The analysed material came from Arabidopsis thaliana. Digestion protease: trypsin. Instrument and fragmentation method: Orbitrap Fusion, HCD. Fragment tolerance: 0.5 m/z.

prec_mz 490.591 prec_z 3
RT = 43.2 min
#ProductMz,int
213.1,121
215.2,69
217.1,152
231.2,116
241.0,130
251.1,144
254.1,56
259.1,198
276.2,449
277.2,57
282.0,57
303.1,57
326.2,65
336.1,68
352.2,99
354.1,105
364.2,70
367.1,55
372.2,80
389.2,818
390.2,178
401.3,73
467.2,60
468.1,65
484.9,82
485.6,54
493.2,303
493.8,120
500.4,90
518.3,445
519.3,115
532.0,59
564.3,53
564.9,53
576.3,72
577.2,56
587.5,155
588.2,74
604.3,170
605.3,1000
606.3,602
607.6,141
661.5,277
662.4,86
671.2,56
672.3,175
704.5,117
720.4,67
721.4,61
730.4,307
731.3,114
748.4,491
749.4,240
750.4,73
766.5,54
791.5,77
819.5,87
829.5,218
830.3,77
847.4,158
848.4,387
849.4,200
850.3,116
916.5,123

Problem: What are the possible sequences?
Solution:
  EELLHGSVSEITR (0.99)

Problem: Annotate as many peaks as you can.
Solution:
a2: 231.2
b2-H2O: 241.0
b2: 259.1
y2: 276.2
b3-H2O: 354.1
b3: 372.2
y3: 389.2
y3 13C: 390.2
y9++: 493.2
y4: 518.3
y4 13C: 519.3
b5-H2O: 604.3
y5: 605.3
y6: 704.5
b7-H2O: 748.4
b7-H2O 13C: 749.4
b7: 766.5
y7: 791.5
b8-H2O: 847.4
y8: 848.4
y8 13C: 849.4

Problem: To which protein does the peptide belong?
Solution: Conserved oligomeric Golgi complex subunit 2 (COG2, F4JRR1), residues 650 to 662; number of other genes with the same peptide: 2.

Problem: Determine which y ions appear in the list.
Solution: y2, y3, y4, y5, y6, y7, y8 and y9.

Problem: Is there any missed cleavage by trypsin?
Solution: Count: 0.

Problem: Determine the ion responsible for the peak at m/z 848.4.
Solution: The ion y8 gives the peak at m/z 848.4; it corresponds to the last 8 residues (GSVSEITR), charge 1+.